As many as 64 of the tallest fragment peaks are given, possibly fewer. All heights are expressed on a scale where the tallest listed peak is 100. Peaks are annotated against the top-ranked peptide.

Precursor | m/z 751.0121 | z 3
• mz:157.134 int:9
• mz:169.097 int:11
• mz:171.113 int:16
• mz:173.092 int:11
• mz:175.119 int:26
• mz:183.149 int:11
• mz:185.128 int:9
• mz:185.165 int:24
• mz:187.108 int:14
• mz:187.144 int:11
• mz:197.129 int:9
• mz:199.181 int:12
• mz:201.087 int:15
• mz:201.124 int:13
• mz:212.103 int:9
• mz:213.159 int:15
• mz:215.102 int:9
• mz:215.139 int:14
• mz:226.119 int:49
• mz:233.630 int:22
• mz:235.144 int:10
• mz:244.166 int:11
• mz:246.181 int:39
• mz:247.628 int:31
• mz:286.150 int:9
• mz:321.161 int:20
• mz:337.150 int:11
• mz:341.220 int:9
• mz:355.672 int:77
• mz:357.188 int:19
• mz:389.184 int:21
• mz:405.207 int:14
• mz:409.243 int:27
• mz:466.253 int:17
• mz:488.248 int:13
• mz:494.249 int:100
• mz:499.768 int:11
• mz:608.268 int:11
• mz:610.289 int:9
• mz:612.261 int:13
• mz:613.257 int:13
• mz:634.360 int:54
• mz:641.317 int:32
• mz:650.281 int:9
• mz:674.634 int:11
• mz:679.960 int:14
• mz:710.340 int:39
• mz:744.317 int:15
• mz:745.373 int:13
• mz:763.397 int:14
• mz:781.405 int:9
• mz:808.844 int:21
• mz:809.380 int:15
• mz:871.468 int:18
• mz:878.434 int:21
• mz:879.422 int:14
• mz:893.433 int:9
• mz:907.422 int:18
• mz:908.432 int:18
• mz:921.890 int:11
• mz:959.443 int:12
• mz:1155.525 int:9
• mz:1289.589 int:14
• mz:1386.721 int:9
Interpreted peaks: 246.181 y2 +VK, 409.243 y3 +Y, 634.360 y5 +PQ, 763.397 y6 +E, 878.434 y7 +D, 286.150 b2 +RE, 357.188 b3 +A, 494.249 b4 +H, 247.628 b4²⁺, 641.317 b5 +F, 321.161 b5²⁺, 744.317 b6 +C, 921.890 b16²⁺, 466.253 a4, 389.184 int(PQY), 488.248 int(PQYV)
First choice: REAHFCVLAENCDEPQYVK - fairly high, 90%
Elemental formula: C97H147N27O31S2
Calculated mass: 2250.0198 Da
Intensity explained: 37%
Bonds covered: 10 of 18
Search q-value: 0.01
From protein: Small ribosomal subunit protein eS12 (rps-12, P49196)
Protein's organism: Caenorhabditis elegans
Order taken from the database: R1-E2, V7-C12, P15-Q16, V18-K19

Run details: Species listed for the study: Caenorhabditis elegans and Homo sapiens. Digestion was done with trypsin. Fragmentation was carried out by HCD, with Q Exactive HF as the instrument.